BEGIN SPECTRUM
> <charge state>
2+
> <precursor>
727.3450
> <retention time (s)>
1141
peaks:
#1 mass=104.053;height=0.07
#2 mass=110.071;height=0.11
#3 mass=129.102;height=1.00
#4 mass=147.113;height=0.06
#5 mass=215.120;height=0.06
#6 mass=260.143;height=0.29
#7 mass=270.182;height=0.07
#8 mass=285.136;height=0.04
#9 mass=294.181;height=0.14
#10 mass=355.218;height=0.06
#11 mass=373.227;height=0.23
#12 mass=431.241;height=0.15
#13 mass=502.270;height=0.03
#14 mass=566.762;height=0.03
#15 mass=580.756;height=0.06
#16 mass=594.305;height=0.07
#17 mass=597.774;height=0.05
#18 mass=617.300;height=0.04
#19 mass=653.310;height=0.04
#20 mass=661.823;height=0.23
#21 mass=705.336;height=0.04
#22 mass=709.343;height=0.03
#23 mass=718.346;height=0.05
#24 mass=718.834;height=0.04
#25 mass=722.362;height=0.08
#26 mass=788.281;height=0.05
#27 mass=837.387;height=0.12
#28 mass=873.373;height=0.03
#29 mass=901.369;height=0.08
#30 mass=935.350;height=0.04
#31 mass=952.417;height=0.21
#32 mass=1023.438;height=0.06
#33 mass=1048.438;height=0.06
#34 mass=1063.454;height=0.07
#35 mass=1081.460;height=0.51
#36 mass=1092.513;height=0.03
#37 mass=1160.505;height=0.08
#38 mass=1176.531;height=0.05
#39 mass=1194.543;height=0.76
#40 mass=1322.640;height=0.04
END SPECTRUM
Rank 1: MKIEDDQYHFK
P(correct): 0.45
Next best: MKIDEDQYHFK (confidence 0.30)
These differ by one swap of neighbours.
Observed mass: 1452.675 Da
Fragment assignments (first sequence): 147.11 y1 | 294.18 y2 | 431.24 y3 | 594.31 y4 | 722.36 y5 | 837.39 y6 | 952.42 y7 | 1081.46 y8 | 1194.54 y9 | 597.77 y9^2 | 1322.64 y10 | 661.82 y10^2 | 260.14 b2 | 373.23 b3 | 502.27 b4 | 617.30 b5 | 1023.44 b8 | 1160.51 b9 | 580.76 b9^2 | 129.10 y1-H2O | 705.34 y5-NH3 | 1063.45 y8-H2O | 1176.53 y9-H2O | 653.31 y10-NH3^2 | 355.22 b3-H2O | 718.83 precursor-NH3^2 | 285.14 internal HF | 104.05 immonium M | 110.07 immonium H

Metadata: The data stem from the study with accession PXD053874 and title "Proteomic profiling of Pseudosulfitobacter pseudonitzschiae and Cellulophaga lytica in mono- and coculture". Species listed for the study: Cellulophaga lytica and Pseudosulfitobacter pseudonitzschiae. Conditions of this sample: material: cells from agar colonies; medium: RMAR agar (1.2% agar). The protease used was trypsin. Instrument and fragmentation method: Orbitrap Exploris 480, HCD.